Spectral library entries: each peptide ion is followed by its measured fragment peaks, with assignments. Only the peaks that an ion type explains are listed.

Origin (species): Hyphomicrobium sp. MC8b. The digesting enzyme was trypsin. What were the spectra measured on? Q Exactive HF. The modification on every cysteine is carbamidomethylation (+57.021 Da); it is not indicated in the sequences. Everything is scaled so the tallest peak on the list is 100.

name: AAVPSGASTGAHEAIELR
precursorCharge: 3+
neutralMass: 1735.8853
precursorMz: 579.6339
data:
  - mz: 143.081
    intensity: 63.1
    label: "b2"
  - mz: 145.060
    intensity: 14.3
    label: "int SG"
  - mz: 157.097
    intensity: 43.2
    label: "int PS-CO"
  - mz: 158.092
    intensity: 12.5
    label: "y1-NH3"
  - mz: 159.076
    intensity: 22.0
    label: "int AS"
  - mz: 167.082
    intensity: 8.6
    label: "int PS-H2O"
  - mz: 169.134
    intensity: 13.3
    label: "int VP-CO"
  - mz: 175.119
    intensity: 71.5
    label: "y1"
  - mz: 185.092
    intensity: 17.7
    label: "int PS"
  - mz: 197.128
    intensity: 35.9
    label: "int VP"
  - mz: 216.097
    intensity: 22.4
    label: "int SGA"
  - mz: 224.101
    intensity: 28.0
    label: "int PSG-H2O"
  - mz: 242.114
    intensity: 34.5
    label: "int PSG"
  - mz: 242.149
    intensity: 17.9
    label: "b3"
  - mz: 288.203
    intensity: 100.0
    label: "y2"
  - mz: 313.150
    intensity: 19.3
    label: "int PSGA"
  - mz: 338.146
    intensity: 7.5
    label: "int AHE"
  - mz: 417.245
    intensity: 18.5
    label: "y3"
  - mz: 434.238
    intensity: 26.3
    label: "y7^2"
  - mz: 530.330
    intensity: 21.0
    label: "y4"
  - mz: 548.790
    intensity: 21.5
    label: "y10^2"
  - mz: 592.305
    intensity: 20.4
    label: "y11^2"
  - mz: 601.367
    intensity: 65.0
    label: "y5"
  - mz: 656.331
    intensity: 23.1
    label: "y13^2"
  - mz: 699.850
    intensity: 55.3
    label: "y14^2"
  - mz: 730.408
    intensity: 76.8
    label: "y6"
  - mz: 748.372
    intensity: 25.1
    label: "y15^2"
  - mz: 867.467
    intensity: 77.3
    label: "y7"
  - mz: 938.513
    intensity: 26.2
    label: "y8"
  - mz: 995.523
    intensity: 82.3
    label: "y9"
  - mz: 1096.577
    intensity: 43.2
    label: "y10"
  - mz: 1183.606
    intensity: 39.1
    label: "y11"
  - mz: 1398.691
    intensity: 15.7
    label: "y14"
Confidence: near certain

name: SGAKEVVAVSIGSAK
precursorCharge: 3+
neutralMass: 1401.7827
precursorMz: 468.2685
data:
  - mz: 129.102
    intensity: 100.0
    label: "y1-H2O"
  - mz: 130.086
    intensity: 22.6
    label: "y1-NH3"
  - mz: 143.118
    intensity: 30.5
    label: "int VA-CO"
  - mz: 145.061
    intensity: 12.4
    label: "b2"
  - mz: 147.113
    intensity: 40.2
    label: "y1"
  - mz: 159.112
    intensity: 3.7
    label: "int VS-CO"
  - mz: 171.113
    intensity: 12.4
    label: "int VA"
  - mz: 187.107
    intensity: 5.0
    label: "int VS"
  - mz: 198.087
    intensity: 4.4
    label: "b3-H2O"
  - mz: 200.138
    intensity: 22.1
    label: "y2-H2O"
  - mz: 201.123
    intensity: 16.6
    label: "y2-NH3"
  - mz: 218.150
    intensity: 34.1
    label: "y2"
  - mz: 240.134
    intensity: 15.3
    label: "int KE-H2O"
  - mz: 258.145
    intensity: 14.7
    label: "int KE"
  - mz: 272.659
    intensity: 5.1
    label: "y6-H2O^2"
  - mz: 305.181
    intensity: 20.3
    label: "y3"
  - mz: 322.194
    intensity: 3.9
    label: "y7-H2O^2"
  - mz: 327.167
    intensity: 6.7
    label: "b4-NH3"
  - mz: 328.186
    intensity: 4.0
    label: "int EVV"
  - mz: 329.183
    intensity: 5.9
    label: "int AKE"
  - mz: 344.192
    intensity: 26.2
    label: "b4"
  - mz: 357.213
    intensity: 4.4
    label: "int KEV"
  - mz: 362.203
    intensity: 66.7
    label: "y4"
  - mz: 416.249
    intensity: 17.3
    label: "y9^2"
  - mz: 455.224
    intensity: 16.4
    label: "b5-H2O"
  - mz: 473.233
    intensity: 21.2
    label: "b5"
  - mz: 475.285
    intensity: 23.6
    label: "y5"
  - mz: 544.303
    intensity: 19.0
    label: "y6-H2O"
  - mz: 554.296
    intensity: 5.4
    label: "b6-H2O"
  - mz: 562.319
    intensity: 85.3
    label: "y6"
  - mz: 572.303
    intensity: 54.1
    label: "b6"
  - mz: 661.385
    intensity: 14.5
    label: "y7"
  - mz: 671.370
    intensity: 30.5
    label: "b7"
  - mz: 714.418
    intensity: 4.2
    label: "y8-H2O"
  - mz: 732.422
    intensity: 18.5
    label: "y8"
  - mz: 742.409
    intensity: 25.8
    label: "b8"
Confidence: near certain

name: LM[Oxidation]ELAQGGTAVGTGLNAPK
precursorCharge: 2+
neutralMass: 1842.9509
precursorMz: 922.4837
data:
  - mz: 129.102
    intensity: 18.5
    label: "y1-H2O"
  - mz: 197.129
    intensity: 13.2
    label: "b2-CH4SO"
  - mz: 244.165
    intensity: 51.2
    label: "y2"
  - mz: 261.127
    intensity: 86.2
    label: "b2"
  - mz: 277.085
    intensity: 31.3
    label: "int M[Oxidation]E"
  - mz: 314.170
    intensity: 9.4
    label: "int ELA"
  - mz: 326.171
    intensity: 13.5
    label: "b3-CH4SO"
  - mz: 372.160
    intensity: 18.2
    label: "b3-H2O"
  - mz: 390.168
    intensity: 100.0
    label: "b3"
  - mz: 429.246
    intensity: 15.1
    label: "y4"
  - mz: 461.205
    intensity: 11.6
    label: "int M[Oxidation]ELA"
  - mz: 503.254
    intensity: 10.6
    label: "b4"
  - mz: 599.347
    intensity: 11.3
    label: "y6"
  - mz: 757.417
    intensity: 73.1
    label: "y8"
  - mz: 1085.593
    intensity: 12.3
    label: "y12"
  - mz: 1142.614
    intensity: 77.1
    label: "y13"
  - mz: 1253.648
    intensity: 15.1
    label: "y14-NH3"
  - mz: 1270.667
    intensity: 14.4
    label: "y14"
  - mz: 1341.723
    intensity: 28.9
    label: "y15"
Confidence: near certain

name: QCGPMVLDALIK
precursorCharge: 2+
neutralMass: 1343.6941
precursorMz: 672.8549
data:
  - mz: 101.071
    intensity: 20.7
    label: "a1"
  - mz: 104.053
    intensity: 16.8
    label: "imm. M"
  - mz: 129.102
    intensity: 70.8
    label: "y1-H2O"
  - mz: 130.086
    intensity: 56.8
    label: "y1-NH3"
  - mz: 147.113
    intensity: 100.0
    label: "y1"
  - mz: 260.196
    intensity: 38.4
    label: "y2"
  - mz: 271.086
    intensity: 13.7
    label: "b2-H2O"
  - mz: 272.069
    intensity: 12.8
    label: "b2-NH3"
  - mz: 286.121
    intensity: 7.8
    label: "int GPM"
  - mz: 289.097
    intensity: 19.5
    label: "b2"
  - mz: 300.154
    intensity: 59.1
    label: "int LDA"
  - mz: 329.092
    intensity: 30.4
    label: "b3-NH3"
  - mz: 373.281
    intensity: 15.4
    label: "y3"
  - mz: 399.221
    intensity: 17.2
    label: "int VLDA"
  - mz: 413.238
    intensity: 26.8
    label: "int LDAL"
  - mz: 426.142
    intensity: 28.6
    label: "b4-NH3"
  - mz: 444.318
    intensity: 36.3
    label: "y4"
  - mz: 557.188
    intensity: 7.5
    label: "b5-NH3"
  - mz: 559.345
    intensity: 20.8
    label: "y5"
  - mz: 655.269
    intensity: 21.9
    label: "b6-H2O"
  - mz: 656.257
    intensity: 7.9
    label: "b6-NH3"
  - mz: 771.504
    intensity: 25.9
    label: "y7"
  - mz: 883.371
    intensity: 37.8
    label: "b8-H2O"
  - mz: 902.536
    intensity: 17.4
    label: "y8"
  - mz: 954.423
    intensity: 32.7
    label: "b9-H2O"
  - mz: 1056.610
    intensity: 15.9
    label: "y10"
  - mz: 1067.495
    intensity: 18.3
    label: "b10-H2O"
Confidence: near certain

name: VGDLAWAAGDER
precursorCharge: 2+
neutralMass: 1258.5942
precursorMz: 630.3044
data:
  - mz: 101.071
    intensity: 3.0
    label: "int AG-CO"
  - mz: 102.055
    intensity: 8.8
    label: "imm. E"
  - mz: 112.087
    intensity: 6.6
    label: "imm. R-NH3"
  - mz: 129.066
    intensity: 2.4
    label: "int AG"
  - mz: 129.102
    intensity: 14.6
    label: "a2"
  - mz: 157.097
    intensity: 11.3
    label: "b2"
  - mz: 157.133
    intensity: 6.9
    label: "int LA-CO"
  - mz: 158.093
    intensity: 3.6
    label: "y1-NH3"
  - mz: 159.091
    intensity: 13.3
    label: "imm. W"
  - mz: 175.119
    intensity: 42.7
    label: "y1"
  - mz: 185.128
    intensity: 12.4
    label: "int LA"
  - mz: 201.123
    intensity: 12.3
    label: "int DL-CO"
  - mz: 229.118
    intensity: 2.7
    label: "int DL"
  - mz: 244.094
    intensity: 2.4
    label: "int AGD"
  - mz: 258.123
    intensity: 10.3
    label: "int AW"
  - mz: 272.124
    intensity: 67.4
    label: "b3"
  - mz: 286.140
    intensity: 25.9
    label: "int GDL"
  - mz: 287.136
    intensity: 3.5
    label: "y2-NH3"
  - mz: 304.161
    intensity: 100.0
    label: "y2"
  - mz: 402.166
    intensity: 2.5
    label: "y3-NH3"
  - mz: 476.210
    intensity: 9.0
    label: "y4"
  - mz: 530.217
    intensity: 6.1
    label: "y5-NH3"
  - mz: 547.247
    intensity: 24.3
    label: "y5"
  - mz: 618.283
    intensity: 47.8
    label: "y6"
  - mz: 804.363
    intensity: 69.4
    label: "y7"
  - mz: 875.401
    intensity: 43.7
    label: "y8"
  - mz: 988.481
    intensity: 6.6
    label: "y9"
  - mz: 1160.521
    intensity: 8.9
    label: "y11"
Confidence: near certain